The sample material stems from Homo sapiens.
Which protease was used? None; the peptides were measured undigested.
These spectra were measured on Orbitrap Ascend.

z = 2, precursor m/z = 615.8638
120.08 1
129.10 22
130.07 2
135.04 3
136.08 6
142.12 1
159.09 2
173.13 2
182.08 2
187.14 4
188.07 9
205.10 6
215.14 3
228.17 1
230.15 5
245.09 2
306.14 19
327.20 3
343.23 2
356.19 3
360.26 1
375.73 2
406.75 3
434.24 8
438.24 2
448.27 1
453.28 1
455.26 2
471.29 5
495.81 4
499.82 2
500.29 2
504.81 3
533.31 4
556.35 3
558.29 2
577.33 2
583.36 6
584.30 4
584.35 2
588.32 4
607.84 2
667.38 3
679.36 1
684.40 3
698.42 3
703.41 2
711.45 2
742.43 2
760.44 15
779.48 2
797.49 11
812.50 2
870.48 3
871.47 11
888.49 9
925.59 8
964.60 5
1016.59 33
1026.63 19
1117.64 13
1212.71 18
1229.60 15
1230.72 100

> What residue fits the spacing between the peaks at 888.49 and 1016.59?
gap=128.10; residue=lysine (K); residue mass=128.09

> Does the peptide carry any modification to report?
No, there is none to report.

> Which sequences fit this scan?
LTKQGGLVKTW
Probability correct: 99%

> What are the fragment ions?
159.09: W immonium, 187.14: a2, 205.10: y1, 215.14: b2, 228.17: internal VK, 230.15: internal TK, 306.14: y2, 327.20: internal GGLV, 343.23: b3, 356.19: internal QGGL, 434.24: y3, 453.28: b4-H2O, 471.29: b4, 504.81: b10-H2O 2+, 533.31: y4, 698.42: b7, 703.41: y6, 742.43: y7-H2O, 760.44: y7, 779.48: b8-H2O, 797.49: b8, 870.48: y8-H2O, 871.47: y8-NH3, 888.49: y8, 925.59: b9, 1016.59: y9, 1026.63: b10, 1117.64: y10, 1230.72: prec

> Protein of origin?
Dual adapter for phosphotyrosine and 3-phosphotyrosine and 3-phosphoinositide (DAPP1, Q9UN19), residues 171 to 181.